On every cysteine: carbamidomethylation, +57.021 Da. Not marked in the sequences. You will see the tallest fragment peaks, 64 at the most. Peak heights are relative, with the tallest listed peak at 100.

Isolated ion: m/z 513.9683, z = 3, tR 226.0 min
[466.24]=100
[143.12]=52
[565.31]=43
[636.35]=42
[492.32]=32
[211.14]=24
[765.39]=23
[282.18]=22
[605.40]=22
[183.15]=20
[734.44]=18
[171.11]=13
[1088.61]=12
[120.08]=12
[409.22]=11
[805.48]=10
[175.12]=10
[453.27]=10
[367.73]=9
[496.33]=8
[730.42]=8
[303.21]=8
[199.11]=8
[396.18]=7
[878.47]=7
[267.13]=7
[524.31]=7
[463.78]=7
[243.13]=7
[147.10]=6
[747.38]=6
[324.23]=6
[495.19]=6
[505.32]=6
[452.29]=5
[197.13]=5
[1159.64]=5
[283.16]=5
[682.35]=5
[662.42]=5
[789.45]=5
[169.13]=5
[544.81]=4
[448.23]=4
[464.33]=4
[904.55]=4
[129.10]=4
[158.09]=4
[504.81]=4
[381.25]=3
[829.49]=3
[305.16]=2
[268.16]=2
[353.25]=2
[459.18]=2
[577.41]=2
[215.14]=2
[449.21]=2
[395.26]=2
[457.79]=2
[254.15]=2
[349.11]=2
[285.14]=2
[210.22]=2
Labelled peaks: 175.12 (y1), 409.22 (y3), 466.24 (y4), 565.31 (y5), 283.16 (y5(2+)), 636.35 (y6), 765.39 (y7), 878.47 (y8), 1088.61 (y10), 544.81 (y10(2+)), 1159.64 (y11), 171.11 (b2), 268.16 (b3), 381.25 (b4), 452.29 (b5), 662.42 (b7), 904.55 (b9), 158.09 (y1-NH3), 305.16 (y2-NH3), 448.23 (y4-H2O), 449.21 (y4-NH3), 747.38 (y7-H2O), 143.12 (a2), 353.25 (a4), 183.15 (int. LP-CO), 211.14 (int. LP), 215.14 (int. LE-CO), 243.13 (int. LE), 282.18 (int. PLA), 324.23 (int. LPL), 395.26 (int. LPLA), 453.27 (int. PLLE), 492.32 (int. PLAPL), 524.31 (int. PLLEA), 605.40 (int. PLAPLL), 120.08 (imm. F)
Top candidate: GLPLAPLLEAVGSFR
ID confidence: 99%
Runners-up: nothing close
PTMs: none
Calculated mass: 1538.8821 Da
Precursor neutral mass: 1538.883 Da
Order not fixed by the main ion series: G1-L2, P6-L7, S13-F14

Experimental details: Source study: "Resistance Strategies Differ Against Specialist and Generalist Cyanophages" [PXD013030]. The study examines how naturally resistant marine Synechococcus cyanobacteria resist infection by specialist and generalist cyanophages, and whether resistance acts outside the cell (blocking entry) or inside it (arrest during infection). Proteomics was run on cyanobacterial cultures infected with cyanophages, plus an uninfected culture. Sample details: organism: Synechococcus; treatment: cyanophage infection. Protease for the digest: trypsin. Note that the data were acquired on Q Exactive with HCD fragmentation.